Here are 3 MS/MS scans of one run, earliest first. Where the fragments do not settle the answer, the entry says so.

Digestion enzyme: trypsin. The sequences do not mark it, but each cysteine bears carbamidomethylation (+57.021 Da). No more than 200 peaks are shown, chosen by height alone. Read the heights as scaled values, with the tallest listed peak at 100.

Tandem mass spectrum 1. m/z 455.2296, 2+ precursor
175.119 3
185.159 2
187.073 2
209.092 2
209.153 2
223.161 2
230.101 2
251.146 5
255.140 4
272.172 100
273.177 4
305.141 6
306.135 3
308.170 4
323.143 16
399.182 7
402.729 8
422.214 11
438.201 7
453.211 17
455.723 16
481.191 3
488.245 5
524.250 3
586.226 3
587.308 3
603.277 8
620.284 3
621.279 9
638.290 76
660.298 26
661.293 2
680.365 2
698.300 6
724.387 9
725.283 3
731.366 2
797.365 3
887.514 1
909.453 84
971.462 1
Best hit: NAHVTDPR [0.99]
Precursor error: -2.0 ppm
Ions assigned: 272.172 = y2; 909.453 = precursor; 638.290 = b6; 453.211 = internal HVTD; 323.143 = b3; 422.214 = b4; 488.245 = y4; 273.177 = y2 isotope; 308.170 = internal AHV; 175.119 = y1; 587.308 = y5; 620.284 = b6-H2O

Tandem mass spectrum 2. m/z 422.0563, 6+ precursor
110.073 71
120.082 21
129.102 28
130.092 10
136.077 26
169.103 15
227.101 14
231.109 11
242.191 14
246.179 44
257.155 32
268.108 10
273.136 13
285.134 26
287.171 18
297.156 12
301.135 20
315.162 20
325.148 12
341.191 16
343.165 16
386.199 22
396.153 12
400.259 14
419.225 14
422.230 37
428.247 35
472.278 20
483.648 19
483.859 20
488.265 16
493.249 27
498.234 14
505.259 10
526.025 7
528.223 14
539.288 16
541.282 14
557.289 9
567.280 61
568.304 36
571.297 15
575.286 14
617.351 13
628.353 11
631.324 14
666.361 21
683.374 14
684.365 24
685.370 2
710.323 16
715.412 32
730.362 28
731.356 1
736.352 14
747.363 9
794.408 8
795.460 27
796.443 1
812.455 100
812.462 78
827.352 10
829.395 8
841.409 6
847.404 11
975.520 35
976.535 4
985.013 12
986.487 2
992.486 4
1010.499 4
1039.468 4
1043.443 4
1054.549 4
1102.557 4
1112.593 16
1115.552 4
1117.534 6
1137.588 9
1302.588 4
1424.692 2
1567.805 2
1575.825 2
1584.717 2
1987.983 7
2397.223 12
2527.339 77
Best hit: IKGEIEFHNVTFHYPSRPEVK [0.98]
Precursor error: -3.1 ppm
Ions assigned: 812.462 = y7; 110.073 = imm H; 567.280 = internal PSRPE; 246.179 = y2; 975.520 = y8; 428.247 = b4; 715.412 = y6; 730.362 = y12++; 129.102 = y1-H2O; 795.460 = y7-NH3; 136.077 = imm Y; 120.082 = imm F; 666.361 = internal PSRPEV; 472.278 = y4; 315.162 = internal KGE; 488.265 = y8++; 341.191 = internal PSR; 1112.593 = y9; 400.259 = a4; 575.286 = b10-H2O++; 528.223 = internal EFHN; 242.191 = b2; 419.225 = precursor-NH3^6; 297.156 = internal KGE-H2O; 985.013 = y16-H2O++; 2397.223 = y20-NH3; 847.404 = y14-NH3++; 794.408 = b20+++; 976.535 = y8 isotope

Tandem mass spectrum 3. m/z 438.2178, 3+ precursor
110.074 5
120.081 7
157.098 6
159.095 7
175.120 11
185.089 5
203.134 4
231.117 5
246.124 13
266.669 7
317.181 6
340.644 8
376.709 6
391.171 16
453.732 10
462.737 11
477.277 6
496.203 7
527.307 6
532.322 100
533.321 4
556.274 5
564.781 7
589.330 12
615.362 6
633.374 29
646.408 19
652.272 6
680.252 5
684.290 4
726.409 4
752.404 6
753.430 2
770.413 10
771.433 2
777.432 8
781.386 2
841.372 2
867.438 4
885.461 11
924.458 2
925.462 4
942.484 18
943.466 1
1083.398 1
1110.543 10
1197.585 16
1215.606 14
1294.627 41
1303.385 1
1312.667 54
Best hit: GSPM(+15.99)AYGTLFPR [0.70]
Ions assigned: 532.322 = y4; 633.374 = y5; 462.737 = y8++; 175.120 = y1; 453.732 = y8-H2O++; 266.669 = y4++; 120.081 = imm F; 317.181 = y5++; 615.362 = y5-H2O; 652.272 = a7; 680.252 = b7; 533.321 = y4 isotope; 924.458 = y8